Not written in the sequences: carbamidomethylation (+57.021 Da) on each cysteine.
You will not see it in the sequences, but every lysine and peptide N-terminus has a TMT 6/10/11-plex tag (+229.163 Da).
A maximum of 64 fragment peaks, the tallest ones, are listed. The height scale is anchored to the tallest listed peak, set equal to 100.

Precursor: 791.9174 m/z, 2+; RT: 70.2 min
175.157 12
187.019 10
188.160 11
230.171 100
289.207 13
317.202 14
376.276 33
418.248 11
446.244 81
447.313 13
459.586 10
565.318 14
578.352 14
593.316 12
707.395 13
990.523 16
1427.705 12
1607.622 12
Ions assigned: 376.28 = y1 +K, 447.31 = y2 +A, 578.35 = y3 +M, 707.40 = y4 +E, 990.52 = y6 +PW, 317.20 = b1 +S, 446.24 = b2 +E, 593.32 = b3 +F, 289.21 = a1, 418.25 = a2, 565.32 = a3, 230.17 = whole tag
Assignment: SEFPWEMAK, 99%
Modified residues: only the fixed ones
Calculated monoisotopic mass: 1581.8267 Da
Precursor mass error: -4.1 ppm
Matched intensity: 83%
Cleavages seen: 7 of 8
Protein: S-adenosylmethionine synthase (mat1a, Q7ZW04)
Position in protein: 378-386
Observed mass: 1581.820 Da
Residues the ladder does not order: P4-W5

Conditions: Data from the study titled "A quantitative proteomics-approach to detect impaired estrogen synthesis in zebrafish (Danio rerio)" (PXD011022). Taxonomy: Danio rerio. For digestion, trypsin was used. Measurements were performed with Q Exactive as the instrument.